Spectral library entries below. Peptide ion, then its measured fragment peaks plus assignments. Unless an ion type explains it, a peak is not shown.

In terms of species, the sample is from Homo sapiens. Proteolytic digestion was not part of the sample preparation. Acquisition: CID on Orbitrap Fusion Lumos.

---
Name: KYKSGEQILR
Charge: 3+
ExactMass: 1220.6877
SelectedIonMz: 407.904
mz: [136.08,175.12,275.14,288.20,292.16,338.67,459.24,465.77,512.32,529.34,547.30,715.41,802.44]
intensity: [3,12,3,14,10,3,3,18,2,14,100,3,20]
ion: ["imm. Y","y1","b2-NH3","y2","b2","b6-NH3++","b8-NH3++","y8++","y4-NH3","y4","y9++","y6","y7"]
P(correct): 99%